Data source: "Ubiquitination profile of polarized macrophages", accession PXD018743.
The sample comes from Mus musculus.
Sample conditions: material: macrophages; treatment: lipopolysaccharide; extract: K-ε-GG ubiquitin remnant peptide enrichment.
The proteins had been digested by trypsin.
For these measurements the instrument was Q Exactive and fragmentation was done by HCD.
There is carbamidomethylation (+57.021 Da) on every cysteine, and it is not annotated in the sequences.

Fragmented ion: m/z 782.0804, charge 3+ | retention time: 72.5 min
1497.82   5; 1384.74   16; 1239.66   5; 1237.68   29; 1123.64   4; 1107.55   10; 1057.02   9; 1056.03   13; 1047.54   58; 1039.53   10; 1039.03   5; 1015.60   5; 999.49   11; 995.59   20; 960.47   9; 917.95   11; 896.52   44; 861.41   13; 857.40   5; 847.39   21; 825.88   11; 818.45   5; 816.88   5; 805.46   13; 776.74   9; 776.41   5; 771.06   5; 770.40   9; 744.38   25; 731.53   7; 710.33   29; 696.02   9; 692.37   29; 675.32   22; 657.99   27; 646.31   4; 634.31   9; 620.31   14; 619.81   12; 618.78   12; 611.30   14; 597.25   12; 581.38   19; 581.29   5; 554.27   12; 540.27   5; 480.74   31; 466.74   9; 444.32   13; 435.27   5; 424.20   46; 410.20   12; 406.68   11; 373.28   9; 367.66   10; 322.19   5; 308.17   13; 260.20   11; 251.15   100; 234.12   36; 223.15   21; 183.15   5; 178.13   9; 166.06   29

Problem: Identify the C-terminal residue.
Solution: Lysine, written K.

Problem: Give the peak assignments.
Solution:
260.20,y2+ +LK
373.28,y3+ +L
444.32,y4+ +A
581.38,y5+ +H
896.52,y8+ +DSI
995.59,y9+ +V
1123.64,y10+ +Q
1237.68,y11+ +N
1384.74,y12+ +F
1497.82,y13+ +L
1047.54,y18++
744.38,y19+++ +H
251.15,b2+ +LH
308.17,b3+ +G
581.29,b5+ +CL
710.33,b6+ +E
847.39,b7+ +H
424.20,b7++
960.47,b8+ +L
480.74,b8++
1107.55,b9+ +F
554.27,b9++
611.30,b10++ +N
675.32,b11++ +Q
825.88,b14++ +VDS
1039.03,y18-NH3++
816.88,b14-H2O++
223.15,a2+
776.41,precursor-NH3+++
322.19,internal IHA
435.27,internal IHAL
776.74,precursor-NH3+++ 13C
1039.53,y18-NH3++ 13C

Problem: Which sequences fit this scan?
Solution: LHGCLEHLFNQVDSIHALLK, 0.99